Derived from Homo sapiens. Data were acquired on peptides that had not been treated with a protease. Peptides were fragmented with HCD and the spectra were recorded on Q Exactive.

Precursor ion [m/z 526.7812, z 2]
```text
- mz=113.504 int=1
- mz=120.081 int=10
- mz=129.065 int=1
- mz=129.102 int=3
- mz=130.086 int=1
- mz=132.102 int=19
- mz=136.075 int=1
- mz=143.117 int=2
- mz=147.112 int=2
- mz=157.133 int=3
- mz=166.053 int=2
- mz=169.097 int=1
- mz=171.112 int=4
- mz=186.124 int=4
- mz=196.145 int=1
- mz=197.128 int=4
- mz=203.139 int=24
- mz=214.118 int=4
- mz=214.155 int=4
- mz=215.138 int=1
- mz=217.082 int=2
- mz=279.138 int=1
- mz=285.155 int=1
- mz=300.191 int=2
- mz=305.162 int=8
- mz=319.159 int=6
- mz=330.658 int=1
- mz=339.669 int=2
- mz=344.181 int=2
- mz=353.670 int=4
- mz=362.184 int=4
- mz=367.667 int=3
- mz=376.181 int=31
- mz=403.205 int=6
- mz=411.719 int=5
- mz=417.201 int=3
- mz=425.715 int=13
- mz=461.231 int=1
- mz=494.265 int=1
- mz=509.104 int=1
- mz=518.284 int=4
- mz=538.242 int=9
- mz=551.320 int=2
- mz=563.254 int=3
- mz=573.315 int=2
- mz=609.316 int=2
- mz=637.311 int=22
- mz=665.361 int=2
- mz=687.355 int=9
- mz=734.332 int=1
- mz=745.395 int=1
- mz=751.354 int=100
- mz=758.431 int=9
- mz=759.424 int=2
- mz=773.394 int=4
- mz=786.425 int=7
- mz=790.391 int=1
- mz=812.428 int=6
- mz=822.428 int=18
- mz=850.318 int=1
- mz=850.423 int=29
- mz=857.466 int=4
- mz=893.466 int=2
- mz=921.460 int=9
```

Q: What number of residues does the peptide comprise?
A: Number of residues: 9.

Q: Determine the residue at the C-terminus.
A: That is leucine or isoleucine (L/I).

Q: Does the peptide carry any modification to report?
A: Yes. Modification(s): oxidation on M1.

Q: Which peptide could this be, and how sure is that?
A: M[Oxidation]RYAVNVAL (0.99)

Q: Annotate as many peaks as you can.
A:
y1: 132.102
imm. Y: 136.075
int AV-CO: 143.117
int AV: 171.112
int VN-CO: 186.124
y2: 203.139
int VN: 214.118
int AVN: 285.155
b5++: 319.159
b6-NH3++: 367.667
b6++: 376.181
b3-CH4SO: 403.205
b7-NH3++: 417.201
b7++: 425.715
b8++: 461.231
b4: 538.242
b5-CH4SO: 573.315
a5: 609.316
b5: 637.311
b6-CH4SO: 687.355
b6-NH3: 734.332
b6: 751.354
b7-CH4SO: 786.425
a7: 822.428
b7: 850.423
b8-CH4SO: 857.466
a8: 893.466
b8: 921.460